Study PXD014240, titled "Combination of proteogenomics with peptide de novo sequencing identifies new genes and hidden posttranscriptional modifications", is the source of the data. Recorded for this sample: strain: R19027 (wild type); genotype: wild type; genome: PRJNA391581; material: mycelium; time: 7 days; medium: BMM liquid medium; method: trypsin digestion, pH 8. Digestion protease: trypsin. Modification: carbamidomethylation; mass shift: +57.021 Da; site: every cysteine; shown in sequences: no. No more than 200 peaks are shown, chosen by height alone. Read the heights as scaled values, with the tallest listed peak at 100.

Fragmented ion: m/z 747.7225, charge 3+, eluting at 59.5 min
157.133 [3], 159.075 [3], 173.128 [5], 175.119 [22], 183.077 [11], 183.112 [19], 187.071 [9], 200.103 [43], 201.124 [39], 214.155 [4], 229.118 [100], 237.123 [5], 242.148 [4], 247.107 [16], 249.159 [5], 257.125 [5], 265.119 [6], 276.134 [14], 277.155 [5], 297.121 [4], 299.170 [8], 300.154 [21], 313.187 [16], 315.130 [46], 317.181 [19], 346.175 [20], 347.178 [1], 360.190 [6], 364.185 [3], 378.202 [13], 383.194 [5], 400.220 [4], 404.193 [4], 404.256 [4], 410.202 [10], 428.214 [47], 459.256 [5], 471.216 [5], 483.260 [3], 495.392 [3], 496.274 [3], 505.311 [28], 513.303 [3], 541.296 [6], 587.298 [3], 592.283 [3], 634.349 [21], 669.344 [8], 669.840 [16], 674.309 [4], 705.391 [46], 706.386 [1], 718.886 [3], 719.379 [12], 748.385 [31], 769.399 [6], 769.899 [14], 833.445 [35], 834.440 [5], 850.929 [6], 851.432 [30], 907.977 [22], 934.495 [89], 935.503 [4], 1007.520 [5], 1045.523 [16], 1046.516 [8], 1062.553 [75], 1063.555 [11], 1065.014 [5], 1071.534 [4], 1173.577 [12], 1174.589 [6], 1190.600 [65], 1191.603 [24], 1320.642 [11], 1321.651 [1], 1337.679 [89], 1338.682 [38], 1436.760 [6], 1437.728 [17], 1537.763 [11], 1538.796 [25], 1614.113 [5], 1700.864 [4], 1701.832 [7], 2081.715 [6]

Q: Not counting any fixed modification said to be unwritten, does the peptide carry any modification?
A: None.

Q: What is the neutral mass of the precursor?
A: The value is 2240.146 Da, the product of (m/z − 1.00728) and 3.

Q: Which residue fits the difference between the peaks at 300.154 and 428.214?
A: The gap equals 128.060 and corresponds to glutamine (Q), which has a residue mass of 128.059.

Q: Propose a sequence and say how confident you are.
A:
  IDAQLYTVFQQTQAETTKR (99%)

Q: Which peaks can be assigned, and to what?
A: internal DA-CO = 159.075 | y1 = 175.119 | internal DA = 187.071 | internal AQ = 200.103 | a2 = 201.124 | internal QL-CO = 214.155 | b2 = 229.118 | internal YT-CO = 237.123 | internal QL = 242.148 | internal YT-H2O = 247.107 | internal LY-CO = 249.159 | internal QQ = 257.125 | internal YT = 265.119 | internal FQ = 276.134 | internal LY = 277.155 | b3 = 300.154 | internal AQL = 313.187 | internal DAQ = 315.130 | internal YTV-H2O = 346.175 | internal YTV-H2O isotope = 347.178 | internal LYT-H2O = 360.190 | internal YTV = 364.185 | internal LYT = 378.202 | a4 = 400.220 | internal FQQ = 404.193 | y3 = 404.256 | b4-H2O = 410.202 | b4 = 428.214 | y4 = 505.311 | a5 = 513.303 | b5 = 541.296 | y10-NH3(2+) = 587.298 | y5 = 634.349 | y11(2+) = 669.344 | y6 = 705.391 | y12(2+) = 718.886 | y13(2+) = 769.399 | y7 = 833.445 | y14(2+) = 850.929 | y8 = 934.495 | y8 isotope = 935.503 | y9-NH3 = 1045.523 | y9 = 1062.553 | y9 isotope = 1063.555 | y10-NH3 = 1173.577 | y10-NH3 isotope = 1174.589 | y10 = 1190.600 | y10 isotope = 1191.603 | y11-NH3 = 1320.642 | y11-NH3 isotope = 1321.651 | y11 = 1337.679 | y11 isotope = 1338.682 | y12 = 1436.760 | y14 = 1700.864

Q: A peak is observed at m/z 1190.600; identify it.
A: The annotation at m/z 1190.600 is y10, which stands for the last 10 residues (QQTQAETTKR), charge 1+.

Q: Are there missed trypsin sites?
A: 1, after K18.

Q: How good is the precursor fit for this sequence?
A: With a calculated m/z of 747.7218, the error comes to +0.9 ppm.

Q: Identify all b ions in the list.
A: b2, b3, b4 and b5.